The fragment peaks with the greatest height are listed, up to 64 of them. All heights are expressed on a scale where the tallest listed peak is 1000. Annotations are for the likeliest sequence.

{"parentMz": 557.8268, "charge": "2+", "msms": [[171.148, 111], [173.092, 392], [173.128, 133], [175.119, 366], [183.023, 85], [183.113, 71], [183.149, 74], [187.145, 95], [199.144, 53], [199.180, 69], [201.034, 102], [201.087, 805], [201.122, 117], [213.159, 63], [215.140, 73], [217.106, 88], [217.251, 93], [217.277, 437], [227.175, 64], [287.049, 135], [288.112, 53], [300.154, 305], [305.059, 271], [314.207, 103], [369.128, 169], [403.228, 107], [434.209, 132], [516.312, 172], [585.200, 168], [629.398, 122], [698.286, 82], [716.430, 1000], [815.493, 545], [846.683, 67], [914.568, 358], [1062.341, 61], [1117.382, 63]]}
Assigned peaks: 175.119 [y1 +R], 403.228 [y3 +LD], 516.312 [y4 +L], 629.398 [y5 +L], 716.430 [y6 +S], 815.493 [y7 +V], 914.568 [y8 +V], 201.087 [b2 +AE], 300.154 [b3 +V], 173.092 [a2], 171.148 [internal VV-CO], 173.128 [internal SL-CO], 183.113 [internal SL-H2O], 199.144 [internal VV], 199.180 [internal LL-CO], 201.122 [internal SL], 227.175 [internal LL], 314.207 [internal SLL]
Possible peptides:
* AEVVSLLLDR (99%)
Molecular formula: C49H87N13O16; Calculated mass: 1113.6394 Da; Precursor mass error: -0.3 ppm; Cleavages seen: 7 of 9; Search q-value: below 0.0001; Protein: Ankyrin repeat and KH domain-containing protein 1 (ANKHD1, Q8IWZ3); Residues: 1237-1246; Organism: Homo sapiens; Residues whose order the peaks leave open: A1-E2, L8-D9

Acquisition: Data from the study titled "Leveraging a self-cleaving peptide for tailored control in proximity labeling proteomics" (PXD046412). The origin of the sample is Homo sapiens. Experimental condition: material: cells; extract: streptavidin pull-down of biotinylated proteins. Cleaved with trypsin. The experiment used Q Exactive HF as its mass spectrometer. The software merged each recognised isotope cluster into one peak at charge 1.